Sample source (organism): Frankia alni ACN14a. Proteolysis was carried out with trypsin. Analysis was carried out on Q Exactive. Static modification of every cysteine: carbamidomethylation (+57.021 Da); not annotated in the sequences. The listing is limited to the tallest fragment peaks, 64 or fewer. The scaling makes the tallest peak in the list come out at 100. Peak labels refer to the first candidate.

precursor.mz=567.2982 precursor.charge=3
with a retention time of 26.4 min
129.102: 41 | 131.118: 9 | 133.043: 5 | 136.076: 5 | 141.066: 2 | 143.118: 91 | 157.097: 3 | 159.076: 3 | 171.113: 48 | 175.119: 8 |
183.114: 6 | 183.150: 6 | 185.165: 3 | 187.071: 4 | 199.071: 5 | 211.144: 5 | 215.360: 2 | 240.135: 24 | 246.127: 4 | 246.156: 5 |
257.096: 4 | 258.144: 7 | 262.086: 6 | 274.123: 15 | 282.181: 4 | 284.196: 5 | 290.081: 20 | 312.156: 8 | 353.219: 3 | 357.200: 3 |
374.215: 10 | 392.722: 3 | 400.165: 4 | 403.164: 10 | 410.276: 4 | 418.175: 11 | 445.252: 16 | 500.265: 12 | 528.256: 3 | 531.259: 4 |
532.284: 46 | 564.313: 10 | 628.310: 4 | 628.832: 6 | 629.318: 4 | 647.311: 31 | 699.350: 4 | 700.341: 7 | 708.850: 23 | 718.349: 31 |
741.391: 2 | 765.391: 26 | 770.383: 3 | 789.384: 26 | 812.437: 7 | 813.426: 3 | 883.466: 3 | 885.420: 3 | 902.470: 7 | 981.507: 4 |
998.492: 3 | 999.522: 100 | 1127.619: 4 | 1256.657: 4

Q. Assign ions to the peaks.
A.
* 133.043 = Imm-C(cam)
* 141.066 = int(SA-H2O)
* 143.118 = a2
* 159.076 = int(SA)
* 171.113 = b2
* 175.119 = y1
* 183.150 = int(PL-CO)
* 187.071 = int(AD)
* 211.144 = int(PL)
* 240.135 = int(EK-H2O)
* 246.127 = int(LC-CO)
* 246.156 = y2
* 258.144 = int(EK)
* 262.086 = int(CE-CO)
* 274.123 = int(LC)
* 282.181 = int(PLA)
* 284.196 = b3
* 290.081 = int(CE)
* 353.219 = int(PLAA)
* 374.215 = y3
* 400.165 = int(CEK-H2O)
* 403.164 = int(LCE)
* 410.276 = int(KPLA)
* 418.175 = int(CEK)
* 445.252 = y4
* 500.265 = y10²⁺
* 531.259 = int(LCEK)
* 532.284 = y5
* 564.313 = y11²⁺
* 628.832 = y12²⁺
* 647.311 = y6
* 700.341 = y7-H2O
* 708.850 = y13²⁺
* 718.349 = y7
* 765.391 = y14²⁺
* 789.384 = y8
* 902.470 = y9
* 981.507 = y10-H2O
* 999.522 = y10
* 1127.619 = y11
* 1256.657 = y12

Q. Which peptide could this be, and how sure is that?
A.
- AVLCEKPLAADSAQAR (0.99)

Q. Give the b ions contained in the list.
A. b2 and b3.

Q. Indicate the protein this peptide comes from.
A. Myo-inositol 2-dehydrogenase (FRAAL3556, Q0RJW1), residues 90 to 105.